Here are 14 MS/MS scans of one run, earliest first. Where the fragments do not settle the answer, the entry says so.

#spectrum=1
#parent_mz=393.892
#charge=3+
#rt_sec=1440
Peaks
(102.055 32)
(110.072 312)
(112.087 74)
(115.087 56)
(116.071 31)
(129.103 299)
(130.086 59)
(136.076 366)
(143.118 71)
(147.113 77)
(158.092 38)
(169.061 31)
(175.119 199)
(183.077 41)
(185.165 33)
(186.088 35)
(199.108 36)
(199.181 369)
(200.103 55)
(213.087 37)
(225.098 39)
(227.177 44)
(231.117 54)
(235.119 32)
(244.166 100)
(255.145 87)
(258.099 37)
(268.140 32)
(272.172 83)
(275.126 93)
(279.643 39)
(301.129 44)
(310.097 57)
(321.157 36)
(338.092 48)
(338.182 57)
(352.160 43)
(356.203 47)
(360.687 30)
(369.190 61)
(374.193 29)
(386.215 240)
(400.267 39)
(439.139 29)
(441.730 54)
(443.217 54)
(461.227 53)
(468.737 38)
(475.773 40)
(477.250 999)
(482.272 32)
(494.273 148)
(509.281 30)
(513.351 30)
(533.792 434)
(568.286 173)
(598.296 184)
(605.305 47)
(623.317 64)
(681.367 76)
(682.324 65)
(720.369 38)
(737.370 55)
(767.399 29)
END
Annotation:
175.119: y1 +R
272.172: y2 +P
386.215: y3 +N
598.296: y5 +PD
441.730: y7++ +QR
477.250: y8++ +A
533.792: y9++ +I
227.177: b2 +II
158.092: y1-NH3
255.145: y2-NH3
369.190: y3-NH3
737.370: y6-NH3
468.737: y8-NH3++
494.273: b9-H2O++
199.181: a2
200.103: int AQ
213.087: int PD
356.203: int AQR
112.087: imm. R-NH3
Proposed peptide: IIAQRPDNPR
Conf.: 0.99
Monoisotopic mass: 1178.6520 Da | Protein's organism: Homo sapiens | Peptide ends: one end was not made by the enzyme | Stretches of unproven order: Q4-R5, P6-D7

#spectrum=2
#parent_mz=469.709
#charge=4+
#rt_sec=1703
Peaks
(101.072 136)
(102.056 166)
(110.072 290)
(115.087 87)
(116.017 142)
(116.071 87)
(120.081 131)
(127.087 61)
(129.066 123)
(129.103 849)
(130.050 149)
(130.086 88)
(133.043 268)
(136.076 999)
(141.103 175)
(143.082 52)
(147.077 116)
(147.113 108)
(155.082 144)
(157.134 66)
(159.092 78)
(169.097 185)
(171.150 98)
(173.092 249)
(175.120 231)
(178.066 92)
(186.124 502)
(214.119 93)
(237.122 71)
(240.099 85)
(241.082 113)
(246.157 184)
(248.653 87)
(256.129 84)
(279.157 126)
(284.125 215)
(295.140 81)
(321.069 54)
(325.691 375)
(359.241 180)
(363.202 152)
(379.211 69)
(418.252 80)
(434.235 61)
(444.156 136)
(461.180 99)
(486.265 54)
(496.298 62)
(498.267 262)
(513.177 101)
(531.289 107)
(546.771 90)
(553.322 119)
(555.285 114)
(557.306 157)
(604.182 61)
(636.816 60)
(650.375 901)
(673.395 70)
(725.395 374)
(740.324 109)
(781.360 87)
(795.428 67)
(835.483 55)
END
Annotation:
175.120: y1 +R
246.157: y2 +A
359.241: y3 +L
496.298: y4 +H
248.653: y4++
553.322: y5 +G
650.375: y6 +P
325.691: y6++
835.483: y8 +GK
418.252: y8++
498.267: y9++ +C[Carbamidomethyl]
555.285: y10++ +N
636.816: y11++ +Y
284.125: b2 +[Delta:H(2)C(2)]-EQ
444.156: b3 +C[Carbamidomethyl]
604.182: b4 +C[Carbamidomethyl]
546.771: y10-NH3++
256.129: a2
127.087: int PG-CO
155.082: int PG
186.124: int GK
321.069: int C[Carbamidomethyl]C[Carbamidomethyl]
379.211: int GHLA
101.072: imm. Q
102.056: imm. E
110.072: imm. H
133.043: imm. C(cam)
136.076: imm. Y
Proposed peptide: [Delta:H(2)C(2)]-EQC[Carbamidomethyl]C[Carbamidomethyl]YNC[Carbamidomethyl]GKPGHLAR
Conf.: 0.90
Monoisotopic mass: 1874.7974 Da | Protein's organism: Homo sapiens | Stretches of unproven order: E1-Q2, G8-K9

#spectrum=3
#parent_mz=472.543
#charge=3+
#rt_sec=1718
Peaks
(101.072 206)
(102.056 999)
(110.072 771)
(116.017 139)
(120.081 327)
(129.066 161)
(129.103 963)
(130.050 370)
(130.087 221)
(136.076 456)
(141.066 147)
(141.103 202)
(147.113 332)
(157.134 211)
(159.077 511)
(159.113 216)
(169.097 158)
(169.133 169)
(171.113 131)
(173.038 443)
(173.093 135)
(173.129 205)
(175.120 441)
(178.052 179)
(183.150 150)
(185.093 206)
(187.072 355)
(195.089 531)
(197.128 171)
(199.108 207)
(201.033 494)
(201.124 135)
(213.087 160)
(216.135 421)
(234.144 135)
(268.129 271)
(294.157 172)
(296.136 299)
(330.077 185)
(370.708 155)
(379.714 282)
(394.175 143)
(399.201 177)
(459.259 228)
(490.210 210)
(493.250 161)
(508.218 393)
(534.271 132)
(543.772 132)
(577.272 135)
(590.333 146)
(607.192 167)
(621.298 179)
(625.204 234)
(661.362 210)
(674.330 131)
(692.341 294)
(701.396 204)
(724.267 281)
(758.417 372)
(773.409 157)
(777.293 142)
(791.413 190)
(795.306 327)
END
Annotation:
147.113: y1 +K
234.144: y2 +S
394.175: y3 +C[Carbamidomethyl]
508.218: y4 +N
621.298: y5 +I
692.341: y6 +A
791.413: y7 +V
493.250: y9++ +GH
543.772: y10++ +T
201.033: b2 +C[Pyro-carbamidomethyl]G
330.077: b3 +E
625.204: b6 +TGH
724.267: b7 +V
795.306: b8 +A
129.103: y1-H2O
130.087: y1-NH3
216.135: y2-H2O
490.210: y4-H2O
674.330: y6-H2O
773.409: y7-H2O
607.192: b6-H2O
777.293: b8-H2O
116.017: a1
173.038: a2
294.157: int GHV
296.136: int TGH
102.056: imm. E
110.072: imm. H
Proposed peptide: C[Pyro-carbamidomethyl]GETGHVAINC[Carbamidomethyl]SK
Conf.: 0.75
Lower-ranked matches: none of these (confidence 0.25)

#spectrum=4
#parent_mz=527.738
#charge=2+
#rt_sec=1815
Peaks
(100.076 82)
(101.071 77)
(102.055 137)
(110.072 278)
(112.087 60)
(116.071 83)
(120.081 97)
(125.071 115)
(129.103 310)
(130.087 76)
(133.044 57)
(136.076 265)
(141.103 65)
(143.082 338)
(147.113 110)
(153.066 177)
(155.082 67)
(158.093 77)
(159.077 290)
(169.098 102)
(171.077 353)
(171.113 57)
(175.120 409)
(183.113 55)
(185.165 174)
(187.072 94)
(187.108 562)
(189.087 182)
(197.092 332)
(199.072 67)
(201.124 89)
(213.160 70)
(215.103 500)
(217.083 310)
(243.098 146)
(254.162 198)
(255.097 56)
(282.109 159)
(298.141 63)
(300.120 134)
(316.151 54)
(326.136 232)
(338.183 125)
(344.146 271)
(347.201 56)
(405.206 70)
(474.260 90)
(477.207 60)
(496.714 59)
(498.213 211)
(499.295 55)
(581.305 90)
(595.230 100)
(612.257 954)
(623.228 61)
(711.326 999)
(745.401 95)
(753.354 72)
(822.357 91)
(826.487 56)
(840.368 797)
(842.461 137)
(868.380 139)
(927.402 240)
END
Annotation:
175.120: y1 +R
338.183: y2 +Y
498.213: y3 +C[Carbamidomethyl]
612.257: y4 +N
711.326: y5 +V
840.368: y6 +E
927.402: y7 +S
215.103: b2 +[Delta:H(2)C(2)]-TS
344.146: b3 +E
158.093: y1-NH3
595.230: y4-NH3
822.357: y6-H2O
197.092: b2-H2O
326.136: b3-H2O
100.076: a1
187.108: a2
316.151: a3
189.087: int SE-CO
199.072: int SE-H2O
217.083: int SE
102.055: imm. E
112.087: imm. R-NH3
133.044: imm. C(cam)
136.076: imm. Y
Proposed peptide: [Delta:H(2)C(2)]-TSEVNC[Carbamidomethyl]YR
Conf.: 0.85
Lower-ranked matches: none of these (confidence 0.15)
Monoisotopic mass: 1053.4549 Da | Protein's organism: Homo sapiens | Stretches of unproven order: none

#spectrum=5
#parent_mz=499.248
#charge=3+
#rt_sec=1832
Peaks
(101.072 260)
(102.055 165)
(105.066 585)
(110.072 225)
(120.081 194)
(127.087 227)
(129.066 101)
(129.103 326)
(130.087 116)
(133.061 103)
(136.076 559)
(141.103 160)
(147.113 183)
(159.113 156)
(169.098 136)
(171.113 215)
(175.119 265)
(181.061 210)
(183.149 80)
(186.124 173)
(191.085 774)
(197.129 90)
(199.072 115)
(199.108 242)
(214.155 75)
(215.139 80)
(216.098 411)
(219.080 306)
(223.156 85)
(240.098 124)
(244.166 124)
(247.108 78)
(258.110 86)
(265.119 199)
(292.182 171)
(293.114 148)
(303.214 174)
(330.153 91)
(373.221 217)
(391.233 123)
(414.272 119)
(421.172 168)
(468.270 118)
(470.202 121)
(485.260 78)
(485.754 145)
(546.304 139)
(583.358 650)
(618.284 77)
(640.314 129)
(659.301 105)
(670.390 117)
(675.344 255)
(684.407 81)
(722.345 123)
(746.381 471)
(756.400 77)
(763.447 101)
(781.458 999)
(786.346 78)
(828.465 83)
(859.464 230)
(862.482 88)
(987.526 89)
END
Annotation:
147.113: y1 +K
171.113: b1 +[Carbamidomethyl]-L
675.344: b6
746.381: b7 +A
859.464: b8 +I
129.103: y1-H2O
130.087: y1-NH3
101.072: imm. Q
102.055: imm. E
120.081: imm. F
Proposed peptide: [Carbamidomethyl]-LQAFSAAIESC[Carbamidomethyl]NK
Conf.: 0.40
Lower-ranked matches: none of these (confidence 0.60)

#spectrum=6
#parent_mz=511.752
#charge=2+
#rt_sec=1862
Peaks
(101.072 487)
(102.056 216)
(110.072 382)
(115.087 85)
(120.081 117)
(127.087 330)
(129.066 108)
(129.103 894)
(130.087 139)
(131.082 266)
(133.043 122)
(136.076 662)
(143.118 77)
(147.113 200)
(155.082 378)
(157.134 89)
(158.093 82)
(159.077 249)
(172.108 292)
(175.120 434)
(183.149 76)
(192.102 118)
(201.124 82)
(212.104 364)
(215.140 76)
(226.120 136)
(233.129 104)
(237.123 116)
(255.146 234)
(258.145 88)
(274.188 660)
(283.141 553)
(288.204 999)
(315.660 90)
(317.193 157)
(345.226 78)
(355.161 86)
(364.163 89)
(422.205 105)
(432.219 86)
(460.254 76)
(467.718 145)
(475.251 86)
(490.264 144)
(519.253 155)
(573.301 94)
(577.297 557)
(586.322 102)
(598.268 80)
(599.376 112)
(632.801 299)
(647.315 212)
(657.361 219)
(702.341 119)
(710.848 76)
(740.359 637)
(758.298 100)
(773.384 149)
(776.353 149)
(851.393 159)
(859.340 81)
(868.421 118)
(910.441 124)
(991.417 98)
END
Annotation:
175.120: y1 +R
288.204: y2 +L
490.264: y4 +SD
577.297: y5 +S
740.359: y6 +Y
868.421: y7 +Q
155.082: b2 +[Delta:H(2)C(2)]-AG
283.141: b3 +Q
158.093: y1-NH3
237.123: y4-NH3++
851.393: y7-NH3
127.087: a2
255.146: a3
101.072: imm. Q
136.076: imm. Y
Proposed peptide: [Delta:H(2)C(2)]-AGQYSSDLR
Conf.: 0.85
Lower-ranked matches: none of these (confidence 0.15)
Monoisotopic mass: 1021.4829 Da | Protein's organism: Bos taurus | Stretches of unproven order: A1-G2, S6-D7

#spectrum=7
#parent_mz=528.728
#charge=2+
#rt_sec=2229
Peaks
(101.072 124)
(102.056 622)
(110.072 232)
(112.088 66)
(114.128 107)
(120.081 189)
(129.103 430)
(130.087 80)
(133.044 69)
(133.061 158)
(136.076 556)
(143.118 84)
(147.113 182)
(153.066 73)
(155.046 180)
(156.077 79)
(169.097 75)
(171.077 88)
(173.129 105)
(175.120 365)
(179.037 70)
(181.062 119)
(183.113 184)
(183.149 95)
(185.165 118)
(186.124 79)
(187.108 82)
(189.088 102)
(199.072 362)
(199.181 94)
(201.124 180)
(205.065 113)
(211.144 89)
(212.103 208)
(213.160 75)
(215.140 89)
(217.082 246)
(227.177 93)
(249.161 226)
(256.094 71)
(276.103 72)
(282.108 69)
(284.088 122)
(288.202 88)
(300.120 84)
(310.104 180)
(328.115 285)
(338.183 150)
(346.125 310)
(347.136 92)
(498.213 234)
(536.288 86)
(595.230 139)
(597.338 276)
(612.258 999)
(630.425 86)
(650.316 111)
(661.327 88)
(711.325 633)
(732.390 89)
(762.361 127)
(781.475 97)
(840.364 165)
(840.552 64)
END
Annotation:
175.120: y1 +R
338.183: y2 +Y
498.213: y3 +C[Carbamidomethyl]
612.258: y4 +N
711.325: y5 +V
840.364: y6 +E
217.082: b2 +[Formyl]-TS
346.125: b3 +E
595.230: y4-NH3
199.072: b2-H2O
328.115: b3-H2O
102.056: a1
189.088: a2
112.088: imm. R-NH3
133.044: imm. C(cam)
136.076: imm. Y
Proposed peptide: [Formyl]-TSEVNC[Carbamidomethyl]YR
Conf.: 0.80
Lower-ranked matches: TS[Formyl]EVNC[Carbamidomethyl]YR (confidence 0.05); none of these (confidence 0.15)
Protein's organism: Homo sapiens

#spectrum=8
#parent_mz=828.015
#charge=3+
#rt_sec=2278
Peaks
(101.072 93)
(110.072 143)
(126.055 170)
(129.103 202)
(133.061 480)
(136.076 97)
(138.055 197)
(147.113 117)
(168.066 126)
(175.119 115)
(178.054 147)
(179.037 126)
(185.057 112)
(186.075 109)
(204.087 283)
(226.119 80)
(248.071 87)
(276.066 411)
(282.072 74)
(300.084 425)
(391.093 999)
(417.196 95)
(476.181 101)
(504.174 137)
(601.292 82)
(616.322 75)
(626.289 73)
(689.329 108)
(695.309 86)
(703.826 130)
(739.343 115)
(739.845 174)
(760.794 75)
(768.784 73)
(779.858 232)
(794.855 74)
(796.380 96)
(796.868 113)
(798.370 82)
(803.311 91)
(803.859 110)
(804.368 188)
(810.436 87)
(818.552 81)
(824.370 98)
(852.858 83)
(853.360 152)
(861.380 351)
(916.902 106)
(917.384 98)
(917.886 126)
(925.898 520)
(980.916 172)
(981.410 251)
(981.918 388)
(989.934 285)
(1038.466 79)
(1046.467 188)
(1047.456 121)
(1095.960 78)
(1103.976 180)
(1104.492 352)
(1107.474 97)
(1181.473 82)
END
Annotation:
147.113: y1 +K
703.826: y12++
739.343: y13++ +A
803.859: y14++ +E
861.380: y15++ +D
925.898: y16++ +E
989.934: y17++ +Q
1046.467: y18++ +L
1103.976: y19++ +D
276.066: b2 +DC[Carbamidomethyl]
391.093: b3 +D
504.174: b4 +L
129.103: y1-H2O
695.309: y12-NH3++
794.855: y14-H2O++
852.858: y15-NH3++
916.902: y16-H2O++
917.384: y16-NH3++
980.916: y17-H2O++
981.410: y17-NH3++
248.071: a2
476.181: a4
101.072: imm. Q
110.072: imm. H
136.076: imm. Y
739.845: y13++ isotope
853.360: y15-NH3++ isotope
917.886: y16-NH3++ isotope
981.918: y17-NH3++ isotope
Proposed peptide: DC[Carbamidomethyl]DLQEDEAC[Carbamidomethyl]YNC[Carbamidomethyl]GR[Methyl]GGHIAK
Conf.: 0.35
Lower-ranked matches: none of these (confidence 0.65)

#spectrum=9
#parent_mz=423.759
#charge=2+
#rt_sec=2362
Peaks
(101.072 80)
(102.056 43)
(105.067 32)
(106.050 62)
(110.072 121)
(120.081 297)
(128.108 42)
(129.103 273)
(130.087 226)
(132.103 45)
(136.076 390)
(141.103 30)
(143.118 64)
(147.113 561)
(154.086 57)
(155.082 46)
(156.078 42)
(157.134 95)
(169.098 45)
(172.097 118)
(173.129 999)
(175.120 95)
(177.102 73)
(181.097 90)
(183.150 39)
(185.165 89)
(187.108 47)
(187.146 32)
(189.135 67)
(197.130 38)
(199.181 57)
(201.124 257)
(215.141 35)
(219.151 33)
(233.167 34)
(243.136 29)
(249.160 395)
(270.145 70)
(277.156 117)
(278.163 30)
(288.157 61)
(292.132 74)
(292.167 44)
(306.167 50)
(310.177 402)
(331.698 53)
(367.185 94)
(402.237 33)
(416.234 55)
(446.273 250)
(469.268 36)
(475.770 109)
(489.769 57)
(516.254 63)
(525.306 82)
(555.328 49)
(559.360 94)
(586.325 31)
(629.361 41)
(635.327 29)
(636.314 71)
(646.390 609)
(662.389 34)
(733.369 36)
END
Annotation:
175.120: y1 +R
446.273: y4 +LAS
559.360: y5 +L
646.390: y6 +S
201.124: b2 +SL
288.157: b3 +S
629.361: y6-NH3
270.145: b3-H2O
173.129: a2
Proposed peptide: SLSLLASR
Conf.: 0.20
Lower-ranked matches: TVSSLAIR (confidence 0.15); none of these (confidence 0.65)

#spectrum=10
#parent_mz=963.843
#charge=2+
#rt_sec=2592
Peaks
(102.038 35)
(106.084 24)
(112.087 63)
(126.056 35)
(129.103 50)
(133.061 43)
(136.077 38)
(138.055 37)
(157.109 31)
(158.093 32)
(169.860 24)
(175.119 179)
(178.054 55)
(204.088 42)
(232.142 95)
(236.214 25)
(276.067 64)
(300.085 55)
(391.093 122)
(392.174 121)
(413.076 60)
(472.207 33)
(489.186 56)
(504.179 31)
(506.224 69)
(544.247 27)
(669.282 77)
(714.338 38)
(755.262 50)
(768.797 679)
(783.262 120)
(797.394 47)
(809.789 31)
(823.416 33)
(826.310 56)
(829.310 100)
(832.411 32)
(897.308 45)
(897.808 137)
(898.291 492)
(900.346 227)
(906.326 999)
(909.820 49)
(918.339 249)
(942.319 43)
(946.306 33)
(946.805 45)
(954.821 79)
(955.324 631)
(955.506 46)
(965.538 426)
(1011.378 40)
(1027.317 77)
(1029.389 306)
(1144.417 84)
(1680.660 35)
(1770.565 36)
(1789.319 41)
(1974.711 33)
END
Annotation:
175.119: y1 +R
232.142: y2 +G
392.174: y3 +C[Carbamidomethyl]
669.282: y5 +YN
829.310: y6 +C[Carbamidomethyl]
900.346: y7 +A
1029.389: y8 +E
1144.417: y9 +D
768.797: y12++ +LQE[Cation:Na]
826.310: y13++ +D
906.326: y14++ +C[Carbamidomethyl]
276.067: b2 +DC[Carbamidomethyl]
391.093: b3 +D
504.179: b4 +L
783.262: b6 +QE[Cation:Na]
898.291: b7 +D
157.109: y1-H2O
158.093: y1-NH3
489.186: y4-NH3
1011.378: y8-H2O
897.808: y14-NH3++
755.262: a6
955.324: precursor-NH3++
112.087: imm. R-NH3
136.077: imm. Y
Proposed peptide: DC[Carbamidomethyl]DLQEDEAC[Carbamidomethyl]YNC[Carbamidomethyl]GR + a sodium ion in place of a proton (+21.982 Da) (site open)
Conf.: 0.90
Protein's organism: Homo sapiens

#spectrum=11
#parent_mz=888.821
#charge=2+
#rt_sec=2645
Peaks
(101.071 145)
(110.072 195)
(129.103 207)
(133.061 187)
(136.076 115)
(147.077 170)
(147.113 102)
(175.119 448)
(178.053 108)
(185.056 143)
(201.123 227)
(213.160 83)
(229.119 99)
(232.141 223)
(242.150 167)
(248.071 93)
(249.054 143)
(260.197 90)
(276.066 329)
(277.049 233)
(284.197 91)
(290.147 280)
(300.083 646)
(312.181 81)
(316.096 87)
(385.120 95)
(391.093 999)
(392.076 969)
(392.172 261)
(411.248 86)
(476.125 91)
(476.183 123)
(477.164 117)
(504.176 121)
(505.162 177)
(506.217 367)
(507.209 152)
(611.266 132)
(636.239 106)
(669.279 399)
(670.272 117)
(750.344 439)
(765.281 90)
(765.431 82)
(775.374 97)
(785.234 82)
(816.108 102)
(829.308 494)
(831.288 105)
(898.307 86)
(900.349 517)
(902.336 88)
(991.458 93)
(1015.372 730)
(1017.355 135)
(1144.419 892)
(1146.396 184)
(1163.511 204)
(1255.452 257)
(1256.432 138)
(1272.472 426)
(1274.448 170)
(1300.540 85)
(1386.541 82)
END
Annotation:
175.119: y1 +R
232.141: y2 +G
392.172: y3 +C[Carbamidomethyl]
506.217: y4 +N
669.279: y5 +Y
829.308: y6 +C[Carbamidomethyl]
900.349: y7 +A
1015.372: y8 +D
1144.419: y9 +E
1386.541: y11 +LQ[Deamidated]
276.066: b2 +DC[Carbamidomethyl]
391.093: b3 +D
504.176: b4 +L
1255.452: y10-H2O
1256.432: y10-NH3
248.071: a2
476.183: a4
201.123: int DL-CO
229.119: int DL
136.076: imm. Y
Proposed peptide: DC[Carbamidomethyl]DLQ[Deamidated]EDAC[Carbamidomethyl]YNC[Carbamidomethyl]GR
Conf.: 0.30
Lower-ranked matches: DC[Carbamidomethyl]DLQEDAC[Carbamidomethyl]YNC[Carbamidomethyl]GR via the M+1 peak (confidence 0.25); none of these (confidence 0.45)

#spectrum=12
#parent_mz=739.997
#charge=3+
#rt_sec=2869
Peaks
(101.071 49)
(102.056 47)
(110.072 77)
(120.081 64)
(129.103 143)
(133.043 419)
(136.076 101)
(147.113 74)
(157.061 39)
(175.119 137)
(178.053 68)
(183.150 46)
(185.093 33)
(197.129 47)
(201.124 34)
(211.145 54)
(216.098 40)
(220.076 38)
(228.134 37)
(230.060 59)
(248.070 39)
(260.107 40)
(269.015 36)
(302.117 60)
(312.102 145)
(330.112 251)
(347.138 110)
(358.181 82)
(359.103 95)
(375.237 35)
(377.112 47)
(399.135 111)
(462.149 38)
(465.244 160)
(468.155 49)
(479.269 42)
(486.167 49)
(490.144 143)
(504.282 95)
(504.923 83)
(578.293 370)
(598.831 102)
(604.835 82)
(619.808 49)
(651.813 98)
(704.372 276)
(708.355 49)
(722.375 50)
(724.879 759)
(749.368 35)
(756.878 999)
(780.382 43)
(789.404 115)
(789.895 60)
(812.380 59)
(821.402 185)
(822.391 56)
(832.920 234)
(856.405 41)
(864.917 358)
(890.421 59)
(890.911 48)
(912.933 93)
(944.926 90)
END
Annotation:
175.119: y1 +R
375.237: y3 +TV
504.282: y4 +E
465.244: y8++
578.293: y10++ +PE
651.813: y11++ +M[Oxidation]
708.355: y12++ +I
756.878: y13++ +P
821.402: y14++ +E
864.917: y15++ +S
944.926: y16++ +C[Carbamidomethyl]
330.112: b3 +C[Pyro-carbamidomethyl]SV
490.144: b4 +C[Carbamidomethyl]
619.808: y11-CH4SO++
724.879: y13-CH4SO++
789.404: y14-CH4SO++
832.920: y15-CH4SO++
856.405: y15-NH3++
912.933: y16-CH4SO++
312.102: b3-H2O
302.117: a3
462.149: a4
183.150: int PI-CO
201.124: int TV
211.145: int PI
220.076: int C[Carbamidomethyl]S-CO
230.060: int C[Carbamidomethyl]S-H2O
248.070: int C[Carbamidomethyl]S
260.107: int VC[Carbamidomethyl]
347.138: int SVC[Carbamidomethyl]
358.181: int PIM[Oxidation]
359.103: int C[Carbamidomethyl]SE-H2O
377.112: int C[Carbamidomethyl]SE
102.056: imm. E
133.043: imm. C(cam)
Proposed peptide: C[Pyro-carbamidomethyl]SVC[Carbamidomethyl]SEPIM[Oxidation]PEPGRDETVR
Conf.: 0.70
Lower-ranked matches: none of these (confidence 0.30)

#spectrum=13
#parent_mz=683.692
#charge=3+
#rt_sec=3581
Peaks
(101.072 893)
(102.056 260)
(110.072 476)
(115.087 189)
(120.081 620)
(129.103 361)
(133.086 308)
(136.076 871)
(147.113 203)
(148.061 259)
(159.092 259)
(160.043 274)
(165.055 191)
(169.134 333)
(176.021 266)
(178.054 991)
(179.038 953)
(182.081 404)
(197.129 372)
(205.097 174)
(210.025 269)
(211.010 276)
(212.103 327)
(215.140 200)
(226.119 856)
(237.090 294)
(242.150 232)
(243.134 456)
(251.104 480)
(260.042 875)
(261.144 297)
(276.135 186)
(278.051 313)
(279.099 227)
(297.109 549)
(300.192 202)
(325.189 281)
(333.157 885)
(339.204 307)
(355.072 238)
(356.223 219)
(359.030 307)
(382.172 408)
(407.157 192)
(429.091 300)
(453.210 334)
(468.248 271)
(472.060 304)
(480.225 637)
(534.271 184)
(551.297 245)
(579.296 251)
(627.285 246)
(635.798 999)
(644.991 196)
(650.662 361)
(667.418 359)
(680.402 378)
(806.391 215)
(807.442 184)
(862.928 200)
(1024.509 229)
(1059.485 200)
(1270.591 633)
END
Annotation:
237.090: y2 +SM
1059.485: y9
1270.591: y11 +PN
635.798: y11++
806.391: y14++ +EIV
862.928: y15++ +L
650.662: y17+++ +PQ
197.129: b2 +VP
325.189: b3 +Q
680.402: b6 +LEI
627.285: y11-NH3++
169.134: a2
101.072: imm. Q
102.056: imm. E
110.072: imm. H
Proposed peptide: VPQLEIVPNSAEERLHSM
Conf.: 0.90
Monoisotopic mass: 2048.0361 Da | Protein's organism: Bos taurus | Peptide ends: one end was not made by the enzyme | Stretches of unproven order: E5-I6, P8-N9, S10-H16, S17-M18

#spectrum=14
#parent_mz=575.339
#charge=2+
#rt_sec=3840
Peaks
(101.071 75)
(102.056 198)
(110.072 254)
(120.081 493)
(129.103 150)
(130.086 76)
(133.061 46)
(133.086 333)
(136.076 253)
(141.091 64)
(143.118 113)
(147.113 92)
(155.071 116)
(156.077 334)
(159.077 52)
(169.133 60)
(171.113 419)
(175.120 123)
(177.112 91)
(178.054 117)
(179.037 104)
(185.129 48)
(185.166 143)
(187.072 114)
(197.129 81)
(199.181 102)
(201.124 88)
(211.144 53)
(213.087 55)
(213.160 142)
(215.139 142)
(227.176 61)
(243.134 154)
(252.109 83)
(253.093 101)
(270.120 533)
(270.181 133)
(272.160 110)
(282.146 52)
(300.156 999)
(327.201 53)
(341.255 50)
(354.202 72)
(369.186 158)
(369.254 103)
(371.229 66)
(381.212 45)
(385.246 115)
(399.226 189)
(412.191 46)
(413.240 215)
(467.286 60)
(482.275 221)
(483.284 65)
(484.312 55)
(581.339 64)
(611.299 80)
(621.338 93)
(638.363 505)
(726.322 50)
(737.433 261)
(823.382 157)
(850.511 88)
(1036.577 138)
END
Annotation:
156.077: y1 +H
270.120: y2 +N
369.186: y3 +V
482.275: y4 +L
581.339: y5 +V
638.363: y6 +G
737.433: y7 +V
850.511: y8 +L
1036.577: y10 +GE
171.113: b2 +IG
300.156: b3 +E
413.240: b4 +L
252.109: y2-H2O
253.093: y2-NH3
621.338: y6-NH3
282.146: b3-H2O
143.118: a2
272.160: a3
385.246: a4
159.077: int GE-CO
185.166: int LV-CO
187.072: int GE
213.160: int LV
215.139: int EL-CO
243.134: int EL
270.181: int LVG
327.201: int LVN
399.226: int GELV
102.056: imm. E
110.072: imm. H
Proposed peptide: IGELVGVLVNH
Conf.: 0.99
Monoisotopic mass: 1148.6554 Da | Protein's organism: Homo sapiens | Peptide ends: one end was not made by the enzyme | Stretches of unproven order: none

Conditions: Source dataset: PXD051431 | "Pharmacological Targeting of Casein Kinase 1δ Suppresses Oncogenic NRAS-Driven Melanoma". Organism: Homo sapiens. Protease used: trypsin. Instrument = Q Exactive; fragmentation = HCD.